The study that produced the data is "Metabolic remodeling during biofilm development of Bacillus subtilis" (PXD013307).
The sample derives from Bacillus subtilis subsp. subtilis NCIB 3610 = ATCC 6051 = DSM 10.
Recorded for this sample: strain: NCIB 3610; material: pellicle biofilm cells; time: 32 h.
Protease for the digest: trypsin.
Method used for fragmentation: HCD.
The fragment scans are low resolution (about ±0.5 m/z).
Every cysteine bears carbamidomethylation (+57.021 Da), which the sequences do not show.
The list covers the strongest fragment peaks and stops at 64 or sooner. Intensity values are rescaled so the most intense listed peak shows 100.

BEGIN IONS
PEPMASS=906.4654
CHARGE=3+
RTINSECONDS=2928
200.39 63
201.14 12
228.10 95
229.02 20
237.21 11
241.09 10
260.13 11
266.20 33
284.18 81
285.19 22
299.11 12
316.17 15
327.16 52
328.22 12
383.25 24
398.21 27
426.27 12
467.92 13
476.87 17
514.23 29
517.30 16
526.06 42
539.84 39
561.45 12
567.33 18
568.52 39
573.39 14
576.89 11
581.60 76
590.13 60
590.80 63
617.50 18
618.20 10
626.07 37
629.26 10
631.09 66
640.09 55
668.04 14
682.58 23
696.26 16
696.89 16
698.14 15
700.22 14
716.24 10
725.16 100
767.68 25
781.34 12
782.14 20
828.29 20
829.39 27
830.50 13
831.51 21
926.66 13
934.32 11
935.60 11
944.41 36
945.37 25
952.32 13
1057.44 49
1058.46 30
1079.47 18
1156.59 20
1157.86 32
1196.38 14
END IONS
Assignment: NIVAYHEGGHTVIGLVLDEADMVHK (confident, 99%)
Modifications: none; Theoretical neutral mass: 2716.3643 Da; Share of listed intensity explained: 54%; Cleavages seen: 18 of 24; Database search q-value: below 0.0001; Source protein: ATP-dependent zinc metalloprotease FtsH (ftsH, P37476); Taxon: Bacillus subtilis
Assignments:
228.10 b2
266.20 y2-H2O
284.18 y2
299.11 a3
327.16 b3
383.25 y3
398.21 b4
514.23 y4
539.84 b10^2
590.13 b11^2
629.26 y5
631.09 y18^3 or b12-H2O^2
640.09 b12^2
696.26 b13^2
700.22 y6
725.16 b14^2
781.34 b15^2
829.39 y7
830.50 y7+i
944.41 y8
945.37 y8+i
1057.44 y9
1058.46 y9+i
1079.47 y20^2
1156.59 y10
1196.38 y22^2